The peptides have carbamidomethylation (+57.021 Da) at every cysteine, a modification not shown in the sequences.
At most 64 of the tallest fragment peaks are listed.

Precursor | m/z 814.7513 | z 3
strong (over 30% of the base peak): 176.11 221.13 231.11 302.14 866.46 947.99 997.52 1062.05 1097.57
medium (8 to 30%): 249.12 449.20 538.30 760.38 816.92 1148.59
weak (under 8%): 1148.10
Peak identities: y3++ = 221.13, y4 = 538.30, y13++ = 760.38, y14++ = 816.92, y15++ = 866.46, y16++ = 947.99, y17++ = 997.52, y18++ = 1062.05, y19++ = 1097.57, y20++ = 1148.10, b2 = 249.12, b4 = 449.20, b2-H2O = 231.11, b3-H2O = 302.14, y20++ isotope = 1148.59
Top candidate: FTAEVYVLSKEEGGRHTPFFK, high, 99%
Formula: C114H168N28O32
Precursor mass error: -2.4 ppm
Observed mass: 2441.232 Da

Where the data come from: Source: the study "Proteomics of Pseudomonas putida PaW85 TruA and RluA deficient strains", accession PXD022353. Taxon: Pseudomonas putida KT2440. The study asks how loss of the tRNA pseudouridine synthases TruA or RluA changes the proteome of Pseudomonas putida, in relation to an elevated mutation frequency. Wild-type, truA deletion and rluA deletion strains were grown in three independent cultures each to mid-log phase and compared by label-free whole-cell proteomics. Sample conditions: strain: PaW85 (KT2440 isogenic); material: whole cells; genotype: truA deletion; medium: M9 glucose + casamino acids; time: mid-log phase. The peptides result from digestion with trypsin. For these measurements the instrument was LTQ Orbitrap XL.